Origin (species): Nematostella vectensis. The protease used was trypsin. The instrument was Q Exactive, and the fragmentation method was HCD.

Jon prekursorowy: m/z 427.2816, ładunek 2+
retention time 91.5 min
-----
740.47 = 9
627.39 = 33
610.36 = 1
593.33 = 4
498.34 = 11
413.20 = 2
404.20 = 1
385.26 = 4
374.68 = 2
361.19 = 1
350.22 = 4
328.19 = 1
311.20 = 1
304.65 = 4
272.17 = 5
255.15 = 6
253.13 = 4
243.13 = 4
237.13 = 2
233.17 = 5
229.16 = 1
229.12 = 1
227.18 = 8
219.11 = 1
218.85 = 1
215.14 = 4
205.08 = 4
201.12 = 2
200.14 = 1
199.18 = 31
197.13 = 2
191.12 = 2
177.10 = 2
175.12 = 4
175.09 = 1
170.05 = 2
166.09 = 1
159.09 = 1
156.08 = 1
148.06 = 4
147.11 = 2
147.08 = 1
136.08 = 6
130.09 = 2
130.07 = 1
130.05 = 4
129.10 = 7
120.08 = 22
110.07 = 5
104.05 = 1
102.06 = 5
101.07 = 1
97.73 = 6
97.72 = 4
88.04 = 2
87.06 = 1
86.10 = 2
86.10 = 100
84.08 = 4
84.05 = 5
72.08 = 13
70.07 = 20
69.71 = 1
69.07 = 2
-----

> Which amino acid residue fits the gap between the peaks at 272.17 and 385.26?
Between the peaks lies a gap of 113.09, matching leucine or isoleucine (L/I), for which the residue mass is 113.08.

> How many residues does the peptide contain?
7 residues in total.

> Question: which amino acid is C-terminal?
That is arginine (R).

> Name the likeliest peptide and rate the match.
ILELLPR (99%)

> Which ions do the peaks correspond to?
| m/z | ion |
|---|---|
| 86.10 | Imm-L/I |
| 627.39 | y5+ |
| 199.18 | a2+ |
| 70.07 | Imm-P |
| 498.34 | y4+ |
| 740.47 | y6+ |
| 227.18 | b2+ |
| 255.15 | y2-NH3+ |
| 84.05 | Imm-E-H2O |
| 102.06 | Imm-E |
| 272.17 | y2+ |
| 385.26 | y3+ |
| 175.12 | y1+ |
| 243.13 | internal LE |
| 215.14 | internal LE-CO |
| 610.36 | y5-NH3+ |